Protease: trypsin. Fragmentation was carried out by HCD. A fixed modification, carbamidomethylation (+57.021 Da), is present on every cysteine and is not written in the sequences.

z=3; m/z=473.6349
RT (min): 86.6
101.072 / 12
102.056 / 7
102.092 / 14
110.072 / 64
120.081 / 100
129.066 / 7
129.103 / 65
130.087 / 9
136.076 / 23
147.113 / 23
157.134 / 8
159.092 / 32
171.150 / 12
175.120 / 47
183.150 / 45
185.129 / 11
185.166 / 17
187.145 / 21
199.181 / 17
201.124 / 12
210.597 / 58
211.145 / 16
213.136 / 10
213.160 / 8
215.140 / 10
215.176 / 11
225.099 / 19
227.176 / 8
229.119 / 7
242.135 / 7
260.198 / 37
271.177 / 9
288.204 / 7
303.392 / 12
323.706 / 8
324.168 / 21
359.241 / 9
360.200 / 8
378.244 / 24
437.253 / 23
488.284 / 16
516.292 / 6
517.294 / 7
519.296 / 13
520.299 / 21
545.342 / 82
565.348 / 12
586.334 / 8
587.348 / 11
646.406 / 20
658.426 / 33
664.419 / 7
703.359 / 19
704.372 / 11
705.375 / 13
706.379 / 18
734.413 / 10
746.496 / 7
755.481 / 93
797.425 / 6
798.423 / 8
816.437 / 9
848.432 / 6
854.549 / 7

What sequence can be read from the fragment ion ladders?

For precursor m/z 473.6349 and charge 3+: neutral mass 1417.883 Da.

y-ion series, C-terminus onward, starting at 19.018 (water plus a proton):
y1 175.120: +156.102 = R
y2 288.204: +113.084 = L/I
y? 545.342: +257.138 = a mass that would fit E + K, or R + T
y? 658.426: +113.084 = L/I
y? 755.481: +97.055 = P
y? 854.549: +99.068 = V
Interval from the last y ion to the full peptide (MH+): 564.34 = a stretch that the mass alone does not identify

In the b series, reading runs from the N-terminus and begins at a proton (1.007):
b2 225.099: +224.092 = a mass that would fit H + S
b3 324.168: +99.069 = V
b4 437.253: +113.085 = L/I
b5 565.348: +128.095 = K
b6 664.419: +99.071 = V

The steps fix [gap 224.092]VLKVPL[gap 257.138]LR, where a mass stands for residues that they leave open. Leu and Ile weigh the same, so both are written L.

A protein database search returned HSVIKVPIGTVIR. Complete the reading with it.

- HS: calculated 224.091, observed 224.092
- GTV: calculated 257.138, observed 257.138
Total: 1417.877 Da calculated, 1417.883 Da from the precursor.

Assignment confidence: near certain, 99%
Interpreted peaks: 110.072 -> H immonium; 175.120 -> y1; 225.099 -> b2; 271.177 -> y2-NH3; 288.204 -> y2; 323.706 -> b6-H2O²⁺; 324.168 -> b3; 378.244 -> y7²⁺; 437.253 -> b4; 545.342 -> y5; 565.348 -> b5; 646.406 -> b6-H2O; 658.426 -> y6; 664.419 -> b6; 755.481 -> y7; 854.549 -> y8